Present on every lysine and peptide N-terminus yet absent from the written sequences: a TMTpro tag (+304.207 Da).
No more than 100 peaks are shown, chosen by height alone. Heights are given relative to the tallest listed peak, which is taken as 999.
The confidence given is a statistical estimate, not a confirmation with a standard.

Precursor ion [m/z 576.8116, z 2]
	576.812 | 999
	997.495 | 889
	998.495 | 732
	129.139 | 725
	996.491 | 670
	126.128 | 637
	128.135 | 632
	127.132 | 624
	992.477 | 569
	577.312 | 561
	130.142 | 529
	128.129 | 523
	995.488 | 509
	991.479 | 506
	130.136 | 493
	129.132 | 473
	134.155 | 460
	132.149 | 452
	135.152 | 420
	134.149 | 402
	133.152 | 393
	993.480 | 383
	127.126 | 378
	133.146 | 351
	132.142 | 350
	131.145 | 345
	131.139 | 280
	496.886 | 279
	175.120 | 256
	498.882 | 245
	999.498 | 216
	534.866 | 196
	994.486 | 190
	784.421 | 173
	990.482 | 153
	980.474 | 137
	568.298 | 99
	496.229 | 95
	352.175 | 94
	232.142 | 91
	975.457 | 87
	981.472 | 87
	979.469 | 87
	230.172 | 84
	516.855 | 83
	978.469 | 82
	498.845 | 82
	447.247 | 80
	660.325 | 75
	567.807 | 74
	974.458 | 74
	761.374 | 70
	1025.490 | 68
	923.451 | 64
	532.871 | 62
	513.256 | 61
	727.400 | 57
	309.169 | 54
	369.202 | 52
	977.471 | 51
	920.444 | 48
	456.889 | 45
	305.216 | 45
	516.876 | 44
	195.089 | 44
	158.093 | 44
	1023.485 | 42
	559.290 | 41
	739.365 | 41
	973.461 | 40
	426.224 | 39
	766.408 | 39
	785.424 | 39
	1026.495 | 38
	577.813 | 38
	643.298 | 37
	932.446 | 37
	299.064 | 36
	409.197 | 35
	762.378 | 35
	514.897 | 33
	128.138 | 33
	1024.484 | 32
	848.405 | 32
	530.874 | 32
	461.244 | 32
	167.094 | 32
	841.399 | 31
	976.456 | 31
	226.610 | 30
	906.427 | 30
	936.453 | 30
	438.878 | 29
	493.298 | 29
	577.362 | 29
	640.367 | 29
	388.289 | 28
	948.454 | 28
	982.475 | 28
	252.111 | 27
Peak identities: 126.13 reporter | 127.13 reporter | 127.13 reporter | 128.13 reporter | 128.14 reporter | 128.14 reporter | 129.13 reporter | 129.14 reporter | 130.14 reporter | 130.14 reporter | 131.14 reporter | 131.15 reporter | 132.14 reporter | 132.15 reporter | 133.15 reporter | 133.15 reporter | 134.15 reporter | 134.16 reporter | 135.15 reporter | 158.09 y1-NH3 | 175.12 y1 | 232.14 y2 | 305.22 tag ion | 352.18 y3-NH3 | 369.20 y3 | 409.20 y4-NH3 | 426.22 y4 | 461.24 b6^2 | 493.30 b2 | 496.23 y5-NH3 | 513.26 y5 | 567.81 p-H2O^2 | 568.30 p-NH3^2 | 576.81 p^2 | 577.31 p^2 13C | 577.81 p^2 13C2 | 640.37 b3 | 643.30 y6-NH3 | 660.33 y6 | 727.40 b4 | 761.37 y7 | 762.38 y7 13C | 766.41 b5-H2O | 784.42 b5 | 785.42 b5 13C
Ranking:
* STFSGHGR (confidence 99%)
Modified residues: only the fixed ones | Molecular formula: C43[13C]7H78N14[15N]2O15 | Calculated mass: 1151.6008 Da | Error: +6.8 ppm | Bond coverage: 7 of 7 | Taxon: Mus musculus | Observed mass: 1151.609 Da | Residues the ladder does not order: none

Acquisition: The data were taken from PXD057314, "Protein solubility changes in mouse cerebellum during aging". Sample origin: Mus musculus. Conditions of this sample: run type: fraction series; material: cerebellum; fraction: 64. Enzymatic digestion was performed using trypsin. Note that the data were acquired on Orbitrap Exploris 480 with HCD fragmentation.